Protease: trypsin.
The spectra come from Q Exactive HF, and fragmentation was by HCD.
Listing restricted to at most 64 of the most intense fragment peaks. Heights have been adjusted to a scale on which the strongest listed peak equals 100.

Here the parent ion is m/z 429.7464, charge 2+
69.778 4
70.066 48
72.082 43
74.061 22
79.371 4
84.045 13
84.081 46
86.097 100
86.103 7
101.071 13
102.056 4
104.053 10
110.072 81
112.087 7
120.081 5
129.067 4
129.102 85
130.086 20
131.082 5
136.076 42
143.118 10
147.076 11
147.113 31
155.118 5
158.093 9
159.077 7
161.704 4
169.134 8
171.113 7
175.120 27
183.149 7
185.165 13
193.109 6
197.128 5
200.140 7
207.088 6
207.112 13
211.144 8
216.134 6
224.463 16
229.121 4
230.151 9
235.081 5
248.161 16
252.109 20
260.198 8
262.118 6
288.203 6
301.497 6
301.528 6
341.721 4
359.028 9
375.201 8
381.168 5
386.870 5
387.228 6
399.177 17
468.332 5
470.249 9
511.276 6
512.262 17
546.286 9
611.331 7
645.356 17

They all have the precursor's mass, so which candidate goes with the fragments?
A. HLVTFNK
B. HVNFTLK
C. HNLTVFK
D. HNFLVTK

Chosen: D (HNFLVTK).

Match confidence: strong, 95%
Peak annotations: L/I immonium at 86.10, y1-H2O at 129.10, H immonium at 110.07, K-NH3 immonium at 84.08, V immonium at 72.08, y1 at 147.11, T immonium at 74.06, y1-NH3 at 130.09, b2 at 252.11, b3 at 399.18, b4 at 512.26, y2 at 248.16, y2-H2O at 230.15, NFL internal at 375.20, b5 at 611.33, F immonium at 120.08, b3-H2O at 381.17, b2-NH3 at 235.08